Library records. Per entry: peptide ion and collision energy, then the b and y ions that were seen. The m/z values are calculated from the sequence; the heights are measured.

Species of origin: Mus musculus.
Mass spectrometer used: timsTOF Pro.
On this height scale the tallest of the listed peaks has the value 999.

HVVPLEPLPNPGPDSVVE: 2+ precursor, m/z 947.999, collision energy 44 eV
336.20 799 b3
546.34 433 b5
645.31 244 y6
675.38 733 b6
799.38 999 y8
885.52 444 b8
913.43 688 y9
1010.48 100 y10
1096.61 422 b10

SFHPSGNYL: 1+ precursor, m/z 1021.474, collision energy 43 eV
372.17 695 b3
469.22 384 b4
556.25 456 b5
613.27 496 b6
650.31 999 y6
727.32 416 b7
787.37 488 y7
890.38 352 b8
934.44 488 y8

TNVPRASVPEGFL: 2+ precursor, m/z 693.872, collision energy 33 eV
315.17 428 b3
336.19 520 y3
562.29 999 y5
568.32 428 b5
661.36 469 y6
825.46 194 b8
922.51 754 b9
1051.55 673 b10
1072.58 265 y10

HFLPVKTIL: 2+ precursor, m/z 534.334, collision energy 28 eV
346.23 164 y3
398.22 999 b3
474.33 341 y4
495.27 234 b4
573.40 55 y5
594.34 528 b5
670.45 546 y6
722.43 497 b6
783.53 336 y7
823.48 310 b7
930.60 284 y8

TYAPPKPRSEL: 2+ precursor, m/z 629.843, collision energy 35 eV
336.16 659 b3
433.21 286 b4
504.28 373 y4
530.26 242 b5
601.33 562 y5
729.43 475 y6
755.41 271 b7
826.48 999 y7
923.53 863 y8
994.57 548 y9

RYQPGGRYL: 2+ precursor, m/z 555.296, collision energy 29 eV
295.17 999 y2
448.23 860 b3
565.31 569 y5
659.33 670 b6
662.36 645 y6
790.42 670 y7
953.48 619 y8

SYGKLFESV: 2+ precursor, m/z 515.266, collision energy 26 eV
334.16 247 y3
436.22 212 b4
481.23 114 y4
549.30 266 b5
594.31 250 y5
696.37 460 b6
722.41 95 y6
779.43 999 y7
825.41 339 b7
912.45 254 b8
942.49 32 y8

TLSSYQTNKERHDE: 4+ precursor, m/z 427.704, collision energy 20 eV
407.20 515 y6++
464.22 862 y7++
514.74 547 y8++
556.25 494 y4
578.77 579 y9++
660.30 589 y10++
703.82 999 y11++
747.33 558 y12++
1028.48 358 y8

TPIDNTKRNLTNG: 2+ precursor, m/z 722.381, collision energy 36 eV
427.22 437 b4
541.26 554 b5
642.31 515 b6
674.36 757 y6
770.40 351 b7
802.45 999 y7
903.50 203 y8
926.51 398 b8
1017.54 343 y9
1040.55 328 b9

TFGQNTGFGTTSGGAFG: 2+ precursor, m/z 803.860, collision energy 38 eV
408.19 662 y5
434.20 715 b4
548.25 442 b5
596.27 494 y7
649.29 421 b6
697.32 683 y8
754.34 579 y9
853.38 484 b8
910.41 610 b9
958.43 463 y11
1011.45 999 b10
1059.47 820 y12

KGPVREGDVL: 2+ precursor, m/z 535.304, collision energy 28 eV
346.20 43 y3
382.24 51 b4
403.22 61 y4
532.26 26 y5
538.35 84 b5
667.39 133 b6
688.36 163 y6
724.41 16 b7
787.43 237 y7
839.44 285 b8
884.48 464 y8
938.51 168 b9
941.51 999 y9

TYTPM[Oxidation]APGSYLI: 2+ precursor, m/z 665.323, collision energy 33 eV
366.17 329 b3
649.36 986 y6
681.29 670 b6
835.37 526 b8
867.43 999 y8
922.40 289 b9
1085.46 237 b10

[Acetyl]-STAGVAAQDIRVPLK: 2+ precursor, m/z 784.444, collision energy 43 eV
302.13 876 b3
357.25 164 y3
359.16 999 b4
458.22 363 b5
529.26 410 b6
600.30 185 b7
612.42 452 y5
725.50 171 y6
840.53 465 y7
968.59 527 y8
1039.63 308 y9